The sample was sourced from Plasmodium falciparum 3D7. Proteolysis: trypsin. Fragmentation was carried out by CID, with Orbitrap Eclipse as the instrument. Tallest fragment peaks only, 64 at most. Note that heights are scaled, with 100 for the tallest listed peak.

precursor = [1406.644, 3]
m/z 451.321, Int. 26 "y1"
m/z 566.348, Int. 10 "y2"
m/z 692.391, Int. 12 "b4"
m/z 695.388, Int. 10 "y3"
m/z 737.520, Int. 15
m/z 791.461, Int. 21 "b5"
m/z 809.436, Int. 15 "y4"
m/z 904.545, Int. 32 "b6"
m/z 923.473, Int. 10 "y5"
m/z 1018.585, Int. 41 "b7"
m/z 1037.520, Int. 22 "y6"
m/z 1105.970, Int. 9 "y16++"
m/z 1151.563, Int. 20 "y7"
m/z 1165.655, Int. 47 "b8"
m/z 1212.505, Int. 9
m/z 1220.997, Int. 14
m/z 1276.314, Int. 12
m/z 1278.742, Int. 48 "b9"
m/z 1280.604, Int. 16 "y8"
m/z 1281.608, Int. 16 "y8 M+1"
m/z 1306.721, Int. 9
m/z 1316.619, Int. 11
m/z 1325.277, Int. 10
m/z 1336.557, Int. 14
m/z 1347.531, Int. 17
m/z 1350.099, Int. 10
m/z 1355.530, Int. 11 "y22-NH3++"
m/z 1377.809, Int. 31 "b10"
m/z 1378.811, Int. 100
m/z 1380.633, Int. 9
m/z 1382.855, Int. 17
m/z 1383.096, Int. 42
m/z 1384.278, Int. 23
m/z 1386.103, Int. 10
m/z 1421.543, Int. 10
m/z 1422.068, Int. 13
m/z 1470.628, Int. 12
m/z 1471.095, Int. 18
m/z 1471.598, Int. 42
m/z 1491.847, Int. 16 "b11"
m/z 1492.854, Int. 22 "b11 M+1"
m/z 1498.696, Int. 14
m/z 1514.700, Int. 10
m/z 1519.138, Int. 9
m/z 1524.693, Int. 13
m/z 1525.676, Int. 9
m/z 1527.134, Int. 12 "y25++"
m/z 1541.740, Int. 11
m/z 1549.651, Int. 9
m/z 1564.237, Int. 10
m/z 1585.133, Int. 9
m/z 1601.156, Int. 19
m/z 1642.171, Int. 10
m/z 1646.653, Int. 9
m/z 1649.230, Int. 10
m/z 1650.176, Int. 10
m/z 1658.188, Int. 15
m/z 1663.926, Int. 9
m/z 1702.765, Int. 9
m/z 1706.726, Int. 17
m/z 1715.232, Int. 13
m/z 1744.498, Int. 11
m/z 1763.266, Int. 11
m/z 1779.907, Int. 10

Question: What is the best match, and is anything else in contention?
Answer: [TMTpro]-SATQVLNFLVNGDDGGDGNEEEENEENNNNEDK[TMTpro]
Confidence in the match: 99%

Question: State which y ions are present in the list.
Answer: y1, y2, y3, y4, y5, y6, y7, y8, y16 and y25.